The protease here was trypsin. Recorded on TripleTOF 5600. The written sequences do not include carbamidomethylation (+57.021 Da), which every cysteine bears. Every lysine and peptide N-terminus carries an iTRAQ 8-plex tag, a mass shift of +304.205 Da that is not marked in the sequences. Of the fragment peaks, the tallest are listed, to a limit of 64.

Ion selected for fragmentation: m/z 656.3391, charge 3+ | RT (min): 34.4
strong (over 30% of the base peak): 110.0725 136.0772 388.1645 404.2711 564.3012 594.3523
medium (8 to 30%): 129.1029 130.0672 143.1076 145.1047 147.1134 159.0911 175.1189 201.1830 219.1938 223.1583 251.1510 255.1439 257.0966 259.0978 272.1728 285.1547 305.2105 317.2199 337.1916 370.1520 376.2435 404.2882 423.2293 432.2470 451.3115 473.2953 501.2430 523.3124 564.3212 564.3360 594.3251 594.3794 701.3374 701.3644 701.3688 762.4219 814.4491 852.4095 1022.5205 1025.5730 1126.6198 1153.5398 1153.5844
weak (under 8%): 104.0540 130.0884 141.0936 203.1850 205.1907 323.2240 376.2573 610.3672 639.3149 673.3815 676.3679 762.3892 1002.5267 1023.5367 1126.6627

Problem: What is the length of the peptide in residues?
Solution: Residues: 14.

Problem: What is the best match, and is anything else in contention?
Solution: VCHLMGINVTDFTR
Confidence: 99%

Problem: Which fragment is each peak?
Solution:
- imm. M, 104.05
- imm. H, 110.07
- y1, 175.12
- GIN internal, 285.15
- intact tag, 305.21
- b1, 404.29
- y3, 423.23
- b2, 564.32
- y5, 639.31
- a3, 673.38
- b3, 701.37
- b4, 814.45
- y7, 852.41
- b6, 1002.53
- y9, 1022.52
- y10, 1153.58

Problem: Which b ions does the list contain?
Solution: b1, b2, b3, b4 and b6.

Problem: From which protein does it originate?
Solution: Myosin heavy chain 11 (MYH11, A0ABI7XLU1), residues 388 to 401.

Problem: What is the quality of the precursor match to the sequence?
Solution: theoretical_mz=656.3430; error=-5.9 ppm.

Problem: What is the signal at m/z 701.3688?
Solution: The signal at m/z 701.3688 is annotated b3: the first 3 residues (VCH), charge 1+.